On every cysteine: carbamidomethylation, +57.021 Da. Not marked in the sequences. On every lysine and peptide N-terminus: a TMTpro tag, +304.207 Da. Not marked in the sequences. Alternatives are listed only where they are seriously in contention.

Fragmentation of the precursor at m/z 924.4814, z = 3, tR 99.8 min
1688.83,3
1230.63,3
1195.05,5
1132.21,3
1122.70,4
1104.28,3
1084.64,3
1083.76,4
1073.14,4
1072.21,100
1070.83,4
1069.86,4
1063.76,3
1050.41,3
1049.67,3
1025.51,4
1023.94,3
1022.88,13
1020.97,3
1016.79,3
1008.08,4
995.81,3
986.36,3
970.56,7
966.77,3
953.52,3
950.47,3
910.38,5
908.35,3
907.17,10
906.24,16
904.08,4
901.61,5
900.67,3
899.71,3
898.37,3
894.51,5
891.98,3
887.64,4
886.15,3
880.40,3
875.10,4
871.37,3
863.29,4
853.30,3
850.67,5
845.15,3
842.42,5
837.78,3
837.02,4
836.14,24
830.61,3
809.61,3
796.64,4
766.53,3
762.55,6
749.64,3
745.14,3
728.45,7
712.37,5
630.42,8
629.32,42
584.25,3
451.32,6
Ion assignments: 629.32 is y5+, 728.45 is y6+ +V, 842.42 is y7+ +N, 970.56 is y8+ +Q, 1230.63 is y10+ +FI, 1104.28 is y18++, 712.37 is b3+ +PYF, 809.61 is b4+ +P, 1688.83 is b11+, 845.15 is b11++, 901.61 is b12++ +I, 1022.88 is b14++ +QN, 1072.21 is b15++ +V, 953.52 is y8-NH3+, 836.14 is b11-H2O++, 630.42 is y5+ M+1
Rank 1: PYFPIPEEYTFIQNVPLEDR
Est. probability: 90%
Modified residues: only the fixed ones
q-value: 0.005
Protein: Heterogeneous nuclear ribonucleoprotein U (HNRNPU, Q00839)
Residues: 465-484
Protein's organism: Homo sapiens
Order not fixed by the main ion series: P1-Y2, I5-T10, P16-R20

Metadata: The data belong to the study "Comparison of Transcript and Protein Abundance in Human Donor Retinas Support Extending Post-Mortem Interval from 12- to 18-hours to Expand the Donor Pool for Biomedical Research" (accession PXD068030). The sample comes from Homo sapiens. Sample conditions: material: retina (macular punch inferior to fovea); mixed in multiplex: post-mortem interval 12 h and 18 h, 7 donors; fraction: high pH fraction 28% acetonitrile. Enzymatic digestion was performed using trypsin. The peptide ions were fragmented by CID; the mass spectrometer was Orbitrap Eclipse. Fragment m/z values are accurate only to about 0.5.